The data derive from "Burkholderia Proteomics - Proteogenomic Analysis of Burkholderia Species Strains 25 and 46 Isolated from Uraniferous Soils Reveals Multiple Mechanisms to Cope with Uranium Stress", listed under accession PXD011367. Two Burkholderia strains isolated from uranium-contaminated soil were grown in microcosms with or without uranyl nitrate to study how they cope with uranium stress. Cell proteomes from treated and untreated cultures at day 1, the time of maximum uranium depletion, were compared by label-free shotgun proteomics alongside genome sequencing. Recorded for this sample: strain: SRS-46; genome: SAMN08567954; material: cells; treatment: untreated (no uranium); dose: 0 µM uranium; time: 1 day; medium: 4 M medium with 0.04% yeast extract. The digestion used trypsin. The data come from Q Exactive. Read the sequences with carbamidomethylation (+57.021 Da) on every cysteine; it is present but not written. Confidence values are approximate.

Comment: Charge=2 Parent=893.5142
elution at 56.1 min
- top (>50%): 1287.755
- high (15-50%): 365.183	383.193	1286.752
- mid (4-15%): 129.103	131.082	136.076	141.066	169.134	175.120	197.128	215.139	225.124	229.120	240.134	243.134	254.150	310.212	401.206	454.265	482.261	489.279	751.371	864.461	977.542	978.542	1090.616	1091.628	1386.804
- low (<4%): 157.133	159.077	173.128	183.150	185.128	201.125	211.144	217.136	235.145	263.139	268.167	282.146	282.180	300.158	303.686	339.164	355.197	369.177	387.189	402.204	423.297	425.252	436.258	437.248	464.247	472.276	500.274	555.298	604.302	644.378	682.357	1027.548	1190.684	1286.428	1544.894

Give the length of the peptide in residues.
A total of 17 residues.

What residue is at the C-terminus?
R, that is, arginine.

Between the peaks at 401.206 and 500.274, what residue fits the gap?
Difference 99.068, in line with valine (V) (residue mass 99.068).

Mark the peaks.
mz,ion
175.120,y1+ +R
489.279,y5+
604.302,y6+ +D
751.371,y7+ +F
864.461,y8+ +L
977.542,y9+ +I
1090.616,y10+ +L
1286.752,y12+ +PV
243.134,b2+ +EL
300.158,b3+ +G
401.206,b4+ +T
500.274,b5+ +V
225.124,b2-H2O+
282.146,b3-H2O+
383.193,b4-H2O+
482.261,b5-H2O+
215.139,a2+
472.276,a5+
310.212,int PVL
355.197,int GTVP
423.297,int PVLI

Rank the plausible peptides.
1) ELGTVPVLILFDTGGVR: 99%

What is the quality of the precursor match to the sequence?
The calculated m/z equals 893.5091; accordingly, the error equals +5.7 ppm.